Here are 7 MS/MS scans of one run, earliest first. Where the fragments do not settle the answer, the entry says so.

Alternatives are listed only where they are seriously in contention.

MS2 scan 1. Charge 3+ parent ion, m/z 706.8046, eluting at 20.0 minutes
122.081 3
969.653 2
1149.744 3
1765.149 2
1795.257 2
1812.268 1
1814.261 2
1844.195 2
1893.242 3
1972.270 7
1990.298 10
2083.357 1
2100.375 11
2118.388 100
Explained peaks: 969.65 y9, 1765.15 y17, 1893.24 y18, 1990.30 y19, 1149.74 b11, 1844.20 b18, 1972.27 b19, 2118.39 prec
Best match: KPKTAKPKAAKPKKAAAKKK
Reliability: probable, 90%
Elemental formula: C97H180N30O22
Precursor error: +1.5 ppm
Organism: Bos taurus

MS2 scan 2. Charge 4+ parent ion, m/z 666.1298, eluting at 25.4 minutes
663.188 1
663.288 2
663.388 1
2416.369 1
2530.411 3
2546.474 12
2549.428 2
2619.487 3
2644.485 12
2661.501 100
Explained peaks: 2546.47 y20, 2416.37 b19, 2530.41 b20, 2661.50 prec
Best match: DLRPKKTRAMRRRLNKHEENL
Reliability: uncertain, 60%
Next best: none of these (uncertain, 40%)

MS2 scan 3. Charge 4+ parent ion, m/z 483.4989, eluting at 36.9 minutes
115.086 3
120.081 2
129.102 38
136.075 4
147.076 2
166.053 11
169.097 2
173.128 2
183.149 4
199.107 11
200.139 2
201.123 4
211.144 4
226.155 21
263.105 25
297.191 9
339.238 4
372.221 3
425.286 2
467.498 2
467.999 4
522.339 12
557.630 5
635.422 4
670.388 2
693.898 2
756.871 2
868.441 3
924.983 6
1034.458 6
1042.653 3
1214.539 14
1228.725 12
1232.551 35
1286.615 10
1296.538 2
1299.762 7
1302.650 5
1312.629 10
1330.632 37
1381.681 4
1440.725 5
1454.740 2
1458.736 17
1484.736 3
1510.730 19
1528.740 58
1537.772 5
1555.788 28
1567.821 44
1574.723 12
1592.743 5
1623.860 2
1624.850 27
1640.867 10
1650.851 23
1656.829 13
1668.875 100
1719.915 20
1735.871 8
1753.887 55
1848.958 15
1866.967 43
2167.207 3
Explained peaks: 166.05 y1, 263.11 y2, 1592.74 y14, 211.14 b2, 339.24 b3, 635.42 b6, 1567.82 b14, 1668.88 b15, 199.11 y2-CH4SO, 1232.55 y11-CH4SO, 1528.74 y14-CH4SO, 1574.72 y14-H2O, 1656.83 y15-CH4SO, 1753.89 y16-CH4SO, 1650.85 b15-H2O, 183.15 a2, 1640.87 a15, 467.50 prec-CH4SO++++, 297.19 internal-KPA, 425.29 internal-KPAK, 522.34 internal-PKPAK
Best match: LPKPAKPMSQMRMATPM[+15.9949]
Reliability: probable, 90%
Elemental formula: C82H143N23O22S4
Precursor error: +0.2 ppm

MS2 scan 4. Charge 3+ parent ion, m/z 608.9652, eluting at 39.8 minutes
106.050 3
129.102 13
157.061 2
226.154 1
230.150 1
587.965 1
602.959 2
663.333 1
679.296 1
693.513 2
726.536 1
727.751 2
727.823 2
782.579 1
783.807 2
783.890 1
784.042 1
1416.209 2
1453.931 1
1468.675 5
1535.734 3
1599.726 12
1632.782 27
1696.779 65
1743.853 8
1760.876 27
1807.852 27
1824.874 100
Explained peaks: 663.33 y5, 1468.68 y12, 1599.73 y13, 1696.78 y14, 226.15 b2, 1535.73 y13-CH4SO, 1632.78 y14-CH4SO, 602.96 prec-H2O+++, 1824.87 prec
Best match: KPMSQMRMATPM[+15.9949]LMR
Reliability: uncertain, 50%
Next best: KPMSQMRMATPMLM[+15.9949]R (outside chance, 35%); none of these (outside chance, 15%)
Localization is not certain.

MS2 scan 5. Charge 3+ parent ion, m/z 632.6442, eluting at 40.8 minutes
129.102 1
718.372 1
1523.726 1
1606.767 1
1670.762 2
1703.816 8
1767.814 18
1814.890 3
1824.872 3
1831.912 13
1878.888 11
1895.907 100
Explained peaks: 718.37 y6, 1523.73 y13, 1670.76 y14, 1767.81 y15, 1606.77 y14-CH4SO, 1703.82 y15-CH4SO, 1895.91 prec
Best match: KPM[+15.9949]SQMRMATPMLMRA
Reliability: uncertain, 50%
Next best: KPMSQMRM[+15.9949]ATPMLMRA (outside chance, 20%); KPMSQM[+15.9949]RMATPMLMRA (outside chance, 20%)
Localization is not certain.

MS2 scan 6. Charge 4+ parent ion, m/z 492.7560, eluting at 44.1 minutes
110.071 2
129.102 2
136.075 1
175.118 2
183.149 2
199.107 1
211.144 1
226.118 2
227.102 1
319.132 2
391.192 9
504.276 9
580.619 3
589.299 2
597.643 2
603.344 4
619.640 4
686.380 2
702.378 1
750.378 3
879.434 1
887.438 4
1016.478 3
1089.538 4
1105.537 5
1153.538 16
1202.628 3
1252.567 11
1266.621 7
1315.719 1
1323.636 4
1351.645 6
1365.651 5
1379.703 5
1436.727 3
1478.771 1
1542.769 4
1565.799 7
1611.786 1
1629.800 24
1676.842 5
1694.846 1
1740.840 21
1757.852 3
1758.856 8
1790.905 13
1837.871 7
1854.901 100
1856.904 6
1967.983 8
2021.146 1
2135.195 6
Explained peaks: 175.12 y1, 391.19 y3, 504.28 y4, 603.34 y5, 750.38 y6, 887.44 y7, 1016.48 y8, 1153.54 y9, 1266.62 y10, 1379.70 y11, 1542.77 y12, 1629.80 y13, 1757.85 y14, 879.43 y14++, 1854.90 y15, 211.14 b2, 589.30 b5, 702.38 b6, 1365.65 b11, 686.38 y6-CH4SO, 1089.54 y9-CH4SO, 1202.63 y10-CH4SO, 1478.77 y12-CH4SO, 1565.80 y13-CH4SO, 1611.79 y13-H2O, 1740.84 y14-NH3, 1790.91 y15-CH4SO, 1837.87 y15-NH3, 183.15 a2, 1967.98 prec, 226.12 internal-PQ, 110.07 imm(H), 136.08 imm(Y)
Best match: LPQSYLIHEHM[+15.9949]VITDR
Reliability: secure, 99%
Elemental formula: C87H138N24O26S
Precursor error: +0.7 ppm
Organism: Bos taurus

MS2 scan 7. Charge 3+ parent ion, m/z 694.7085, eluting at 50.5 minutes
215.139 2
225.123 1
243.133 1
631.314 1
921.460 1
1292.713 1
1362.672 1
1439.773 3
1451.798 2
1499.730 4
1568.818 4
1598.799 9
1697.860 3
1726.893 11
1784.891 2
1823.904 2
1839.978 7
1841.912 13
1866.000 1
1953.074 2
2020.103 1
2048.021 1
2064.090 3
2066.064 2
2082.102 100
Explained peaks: 631.31 y6, 1362.67 y12, 1499.73 y13, 1598.80 y14, 1726.89 y15, 1839.98 y16, 1953.07 y17, 243.13 b2, 1451.80 b12, 1866.00 b16, 225.12 b2-H2O, 215.14 a2, 2082.10 prec
Best match: [+42.0106]-SILKVHAREIFDSRGNPT
Reliability: probable, 90%
Elemental formula: C91H148N28O28
Precursor error: +0.9 ppm
Organism: Bos taurus
Likely interfering peptide: EIGSEEFYTFHRQLISK, charge 3, m/z 695.35; its peaks: 1292.71 y10, 1439.77 y11, 1568.82 y12, 1697.86 y13, 1784.89 y14, 1841.91 y15

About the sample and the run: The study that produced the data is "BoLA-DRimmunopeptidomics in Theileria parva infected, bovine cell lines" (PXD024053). The sample comes from Bos taurus. The peptides under study were measured in the absence of a protease digestion step.